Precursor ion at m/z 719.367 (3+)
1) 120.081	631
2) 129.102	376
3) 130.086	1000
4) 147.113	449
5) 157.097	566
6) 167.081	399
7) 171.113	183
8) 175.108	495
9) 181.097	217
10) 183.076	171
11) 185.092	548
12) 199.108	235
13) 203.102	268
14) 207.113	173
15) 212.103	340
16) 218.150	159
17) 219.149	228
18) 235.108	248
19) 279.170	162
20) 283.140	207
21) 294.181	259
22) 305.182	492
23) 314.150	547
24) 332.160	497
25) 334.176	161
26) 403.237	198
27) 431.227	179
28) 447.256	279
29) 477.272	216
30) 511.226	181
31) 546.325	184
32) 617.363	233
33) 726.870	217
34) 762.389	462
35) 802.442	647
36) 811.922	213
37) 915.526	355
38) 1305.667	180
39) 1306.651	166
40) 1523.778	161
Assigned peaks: {"120.081": "imm F", "129.102": "y1-H2O", "130.086": "y1-NH3", "147.113": "y1", "171.113": "int. VA", "175.108": "a2", "181.097": "int. TP-H2O", "185.092": "b2-H2O", "199.108": "int. TP", "203.102": "b2", "207.113": "int. SF-CO", "218.150": "y2", "235.108": "int. SF", "305.182": "y3", "314.150": "int. PSF-H2O", "332.160": "int. PSF", "334.176": "int. SFV", "431.227": "int. PSFV", "726.870": "y13^2", "762.389": "y14^2", "811.922": "y15^2", "1305.667": "y12", "1523.778": "y14"}
Top hit: TTPSFVAFTDTERLIGDSAK [fairly high]
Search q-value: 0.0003
Measured neutral mass: 2155.079 Da
Order taken from the database: P3-F5, T9-D17

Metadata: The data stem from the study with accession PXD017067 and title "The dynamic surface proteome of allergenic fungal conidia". Sample conditions: organism: Alternaria alternata; material: resting conidia. enzyme=trypsin. Acquired on Q Exactive.